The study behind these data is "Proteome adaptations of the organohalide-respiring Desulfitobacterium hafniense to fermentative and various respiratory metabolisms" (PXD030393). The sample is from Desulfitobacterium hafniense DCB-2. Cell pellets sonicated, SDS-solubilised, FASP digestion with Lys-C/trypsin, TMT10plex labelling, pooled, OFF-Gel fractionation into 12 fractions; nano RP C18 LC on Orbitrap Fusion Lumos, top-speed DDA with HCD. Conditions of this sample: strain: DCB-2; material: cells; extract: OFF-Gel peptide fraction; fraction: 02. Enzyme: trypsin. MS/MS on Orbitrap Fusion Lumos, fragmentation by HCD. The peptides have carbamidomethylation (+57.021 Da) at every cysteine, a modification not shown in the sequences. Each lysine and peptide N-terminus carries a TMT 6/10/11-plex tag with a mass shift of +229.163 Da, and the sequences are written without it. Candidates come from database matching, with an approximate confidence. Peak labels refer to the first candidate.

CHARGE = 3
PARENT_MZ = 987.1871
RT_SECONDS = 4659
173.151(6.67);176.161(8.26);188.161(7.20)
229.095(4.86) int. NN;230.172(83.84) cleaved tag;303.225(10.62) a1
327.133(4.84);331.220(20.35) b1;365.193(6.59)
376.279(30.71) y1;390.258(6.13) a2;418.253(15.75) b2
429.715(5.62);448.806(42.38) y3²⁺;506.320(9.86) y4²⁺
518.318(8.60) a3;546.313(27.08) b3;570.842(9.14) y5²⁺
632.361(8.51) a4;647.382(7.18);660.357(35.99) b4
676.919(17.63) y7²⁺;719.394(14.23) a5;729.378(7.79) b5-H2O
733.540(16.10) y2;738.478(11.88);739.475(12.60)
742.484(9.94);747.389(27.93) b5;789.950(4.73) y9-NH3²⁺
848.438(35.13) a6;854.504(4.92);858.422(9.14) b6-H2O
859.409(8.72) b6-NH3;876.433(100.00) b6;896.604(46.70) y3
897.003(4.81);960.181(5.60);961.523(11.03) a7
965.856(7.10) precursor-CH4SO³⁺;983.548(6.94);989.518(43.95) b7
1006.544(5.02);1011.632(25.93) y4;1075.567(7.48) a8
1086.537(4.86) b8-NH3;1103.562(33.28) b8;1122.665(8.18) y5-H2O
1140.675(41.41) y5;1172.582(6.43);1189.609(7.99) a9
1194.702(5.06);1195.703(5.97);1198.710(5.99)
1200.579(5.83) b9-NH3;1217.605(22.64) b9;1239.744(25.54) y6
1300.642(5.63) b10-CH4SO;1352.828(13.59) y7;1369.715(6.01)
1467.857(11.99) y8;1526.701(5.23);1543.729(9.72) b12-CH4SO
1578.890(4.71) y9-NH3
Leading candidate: TSQNSELNNM[+15.9949]QDLVEDYKK (near certain, 99%)
Modifications: oxidation on M10
Formula: C117[13C]12H210N29[15N]3O44S
Calculated monoisotopic mass: 2958.5213 Da
Matched intensity: 86%
Protein: Keratin, type II cytoskeletal 2 epidermal (KRT2, P35908)
Location: 248-266
Organism: Homo sapiens
Order taken from the database: M10-Q11